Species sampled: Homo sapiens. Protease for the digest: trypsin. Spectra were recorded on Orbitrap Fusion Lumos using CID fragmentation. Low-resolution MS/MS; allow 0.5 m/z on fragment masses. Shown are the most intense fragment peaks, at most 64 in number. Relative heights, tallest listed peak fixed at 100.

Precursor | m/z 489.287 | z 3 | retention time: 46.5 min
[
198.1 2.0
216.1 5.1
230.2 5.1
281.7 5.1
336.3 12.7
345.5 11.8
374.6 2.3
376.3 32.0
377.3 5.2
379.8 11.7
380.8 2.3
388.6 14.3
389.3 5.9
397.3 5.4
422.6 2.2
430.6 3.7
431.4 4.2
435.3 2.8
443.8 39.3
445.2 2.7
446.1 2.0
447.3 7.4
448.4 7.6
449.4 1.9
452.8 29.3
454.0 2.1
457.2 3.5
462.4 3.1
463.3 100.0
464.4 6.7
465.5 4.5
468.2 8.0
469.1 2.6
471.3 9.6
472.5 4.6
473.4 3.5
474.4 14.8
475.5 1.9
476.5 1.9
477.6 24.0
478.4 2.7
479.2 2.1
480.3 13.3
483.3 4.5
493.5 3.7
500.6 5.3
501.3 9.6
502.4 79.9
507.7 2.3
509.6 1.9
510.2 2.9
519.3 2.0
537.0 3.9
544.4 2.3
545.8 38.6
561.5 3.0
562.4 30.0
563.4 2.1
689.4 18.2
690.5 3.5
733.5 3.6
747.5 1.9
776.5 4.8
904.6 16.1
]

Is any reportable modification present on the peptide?
Modified: yes (a TMT 6/10/11-plex tag on the N-terminus and a TMT 6/10/11-plex tag on K9).

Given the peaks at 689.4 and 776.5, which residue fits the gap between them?
The two peaks differ by 87.1; this matches serine (S), residue mass 87.0.

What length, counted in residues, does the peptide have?
9 residues long.

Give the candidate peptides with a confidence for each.
- [TMT6plex]-IMSQSQVSK[TMT6plex] [99%]

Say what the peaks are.
- b4-H2O++, 336.3
- b4++, 345.5
- y1+, 376.3
- y1+ isotope, 377.3
- b5-H2O++, 379.8
- b5++, 388.6
- b6-H2O++, 443.8
- b6++, 452.8
- y2+, 463.3
- y2+ isotope, 464.4
- b2+, 474.4
- b2+ isotope, 475.5
- b7++, 502.4
- y3-H2O+, 544.4
- b8++, 545.8
- b3+, 561.5
- y3+, 562.4
- y3+ isotope, 563.4
- b4+, 689.4
- b5+, 776.5
- b6+, 904.6